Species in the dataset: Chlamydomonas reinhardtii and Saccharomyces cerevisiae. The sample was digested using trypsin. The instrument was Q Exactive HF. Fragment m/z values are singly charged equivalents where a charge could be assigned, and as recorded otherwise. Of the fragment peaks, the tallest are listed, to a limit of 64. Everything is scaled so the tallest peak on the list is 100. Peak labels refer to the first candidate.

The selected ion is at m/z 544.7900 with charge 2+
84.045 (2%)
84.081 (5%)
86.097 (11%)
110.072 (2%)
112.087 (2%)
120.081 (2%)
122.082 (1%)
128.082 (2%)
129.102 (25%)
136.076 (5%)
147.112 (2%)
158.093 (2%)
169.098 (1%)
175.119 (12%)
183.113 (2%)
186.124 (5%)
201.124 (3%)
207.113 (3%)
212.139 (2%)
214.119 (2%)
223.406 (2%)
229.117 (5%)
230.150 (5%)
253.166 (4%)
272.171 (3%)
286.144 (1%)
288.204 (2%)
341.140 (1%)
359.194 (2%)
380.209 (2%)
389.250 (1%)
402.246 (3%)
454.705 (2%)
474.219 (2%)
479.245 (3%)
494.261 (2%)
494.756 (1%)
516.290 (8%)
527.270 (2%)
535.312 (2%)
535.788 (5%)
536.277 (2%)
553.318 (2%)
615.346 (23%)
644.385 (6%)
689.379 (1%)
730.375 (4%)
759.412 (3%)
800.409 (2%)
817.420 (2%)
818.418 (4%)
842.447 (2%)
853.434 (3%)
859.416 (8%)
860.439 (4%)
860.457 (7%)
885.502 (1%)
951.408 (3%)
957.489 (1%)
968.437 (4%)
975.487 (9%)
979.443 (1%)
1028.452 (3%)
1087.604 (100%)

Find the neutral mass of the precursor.
1087.565 Da; that is (m/z − 1.00728) times 2.

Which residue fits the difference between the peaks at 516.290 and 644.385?
The gap amounts to 128.095; the matching residue is lysine (K) at residue mass 128.095.

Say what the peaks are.
175.119	y1
288.204	y2
402.246	y4
516.290	y5
644.385	y6
759.412	y7
380.209	y7^2
860.457	y8
975.487	y9
229.117	b2
158.093	y1-NH3
842.447	y8-H2O
479.245	y9-H2O^2
201.124	a2
535.788	precursor-H2O^2
536.277	precursor-NH3^2
84.081	K-NH3 immonium
86.097	L/I immonium
112.087	R-NH3 immonium

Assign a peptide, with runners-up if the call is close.
  LDTDKNGGLR 99%

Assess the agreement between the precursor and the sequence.
+3.0 ppm, based on a calculated m/z of 544.7884.

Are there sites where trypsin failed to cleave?
Yes; the enzyme missed 1, after K5.

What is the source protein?
Calcium-transporting ATPase 1 (PMR1, P13586, Saccharomyces cerevisiae), residues 50 to 59.